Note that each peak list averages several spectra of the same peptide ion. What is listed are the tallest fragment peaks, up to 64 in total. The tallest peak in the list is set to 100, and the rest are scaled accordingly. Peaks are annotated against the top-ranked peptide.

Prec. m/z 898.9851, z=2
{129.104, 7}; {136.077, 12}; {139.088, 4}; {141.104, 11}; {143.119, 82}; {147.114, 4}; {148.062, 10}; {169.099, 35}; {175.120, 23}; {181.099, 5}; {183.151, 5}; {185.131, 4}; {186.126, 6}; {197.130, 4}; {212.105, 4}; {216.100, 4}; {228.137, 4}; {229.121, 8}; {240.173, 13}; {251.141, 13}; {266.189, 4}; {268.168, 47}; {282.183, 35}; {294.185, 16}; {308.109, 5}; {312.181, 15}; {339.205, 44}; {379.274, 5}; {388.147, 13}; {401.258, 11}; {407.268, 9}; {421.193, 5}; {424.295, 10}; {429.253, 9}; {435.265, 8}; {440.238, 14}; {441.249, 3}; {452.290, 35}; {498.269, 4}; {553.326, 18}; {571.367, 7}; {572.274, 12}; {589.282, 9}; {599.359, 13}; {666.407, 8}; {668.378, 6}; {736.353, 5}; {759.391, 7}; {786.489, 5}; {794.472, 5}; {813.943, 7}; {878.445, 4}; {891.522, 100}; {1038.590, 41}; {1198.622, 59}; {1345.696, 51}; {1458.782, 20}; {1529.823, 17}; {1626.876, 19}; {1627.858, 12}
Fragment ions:
175.120  y1
312.181  y2
440.238  y3
553.326  y4
666.407  y5
794.472  y6
891.522  y7
1038.590  y8
1198.622  y9
1345.696  y10
1458.782  y11
1529.823  y12
1626.876  y13
813.943  y13++
268.168  b2
339.205  b3
452.290  b4
599.359  b5
759.391  b6
143.119  a1
240.173  a2
424.295  a4
571.367  a5
141.104  int PA-CO
169.099  int PA
185.131  int AL
282.183  int PAL
308.109  int FC(cam)
421.193  int LFC(cam)
429.253  int PALF
589.282  int PALFC(cam)
736.353  int PALFC(cam)F
441.249  y3 isotope
1627.858  y13 isotope
Best hit: (cam)-LPALFC(cam)FPQILQHR - 99%
Chemical formula: C84H129N23O19S; Calculated monoisotopic mass: 1795.9556 Da; Intensity explained: 81%; Protein's organism: Escherichia coli; Residues the ladder does not order: none

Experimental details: Source species: Escherichia coli. The peptide ions were fragmented by HCD.